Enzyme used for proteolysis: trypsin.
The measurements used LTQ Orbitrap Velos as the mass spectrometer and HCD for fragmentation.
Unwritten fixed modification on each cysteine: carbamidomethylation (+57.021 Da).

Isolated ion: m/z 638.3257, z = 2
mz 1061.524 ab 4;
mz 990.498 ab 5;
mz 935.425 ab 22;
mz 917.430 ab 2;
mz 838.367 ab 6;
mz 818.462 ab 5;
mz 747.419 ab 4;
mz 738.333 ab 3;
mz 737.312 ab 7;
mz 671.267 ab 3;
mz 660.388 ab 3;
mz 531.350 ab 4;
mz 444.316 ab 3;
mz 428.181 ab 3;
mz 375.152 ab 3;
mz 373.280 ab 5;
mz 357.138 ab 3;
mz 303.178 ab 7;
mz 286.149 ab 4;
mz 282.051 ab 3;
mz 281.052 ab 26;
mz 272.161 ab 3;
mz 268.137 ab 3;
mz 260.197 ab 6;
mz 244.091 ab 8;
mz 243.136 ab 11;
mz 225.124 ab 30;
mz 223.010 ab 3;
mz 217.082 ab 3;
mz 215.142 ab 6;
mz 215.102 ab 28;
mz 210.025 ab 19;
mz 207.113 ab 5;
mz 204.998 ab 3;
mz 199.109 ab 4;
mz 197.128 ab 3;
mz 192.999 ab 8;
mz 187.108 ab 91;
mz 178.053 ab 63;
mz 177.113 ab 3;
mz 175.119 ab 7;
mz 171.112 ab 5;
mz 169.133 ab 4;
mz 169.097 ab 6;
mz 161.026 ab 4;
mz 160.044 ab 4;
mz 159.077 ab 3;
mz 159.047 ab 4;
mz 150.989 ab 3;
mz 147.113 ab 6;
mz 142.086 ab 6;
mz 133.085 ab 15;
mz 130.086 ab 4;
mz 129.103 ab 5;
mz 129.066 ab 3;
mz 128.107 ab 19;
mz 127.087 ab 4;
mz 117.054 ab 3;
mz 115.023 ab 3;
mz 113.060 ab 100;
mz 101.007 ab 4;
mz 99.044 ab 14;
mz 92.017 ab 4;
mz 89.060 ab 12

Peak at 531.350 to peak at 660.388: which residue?
The difference is 129.038, which corresponds to glutamate (E), residue mass 129.043.

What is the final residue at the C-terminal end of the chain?
Residue: lysine (K).

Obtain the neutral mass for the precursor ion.
Neutral mass: 1274.637 Da; formula: (m/z − 1.00728) × 2.

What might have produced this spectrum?
#1 DVAGDASESALLK, probability 0.99

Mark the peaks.
147.113  y1
260.197  y2
373.280  y3
444.316  y4
531.350  y5
660.388  y6
747.419  y7
818.462  y8
990.498  y10
215.102  b2
129.103  y1-H2O
130.086  y1-NH3
187.108  a2
244.091  internal AGD
272.161  internal SAL
375.152  internal ASES

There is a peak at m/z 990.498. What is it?
m/z 990.498 is due to y10, that is, the last 10 residues (GDASESALLK), charge 1+.

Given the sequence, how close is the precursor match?
Using the theoretical m/z of 638.3250, one obtains an error of +1.1 ppm.

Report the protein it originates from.
Sodium/potassium-transporting ATPase subunit alpha-3 (Atp1a3, Q6PIC6), residues 436 to 448.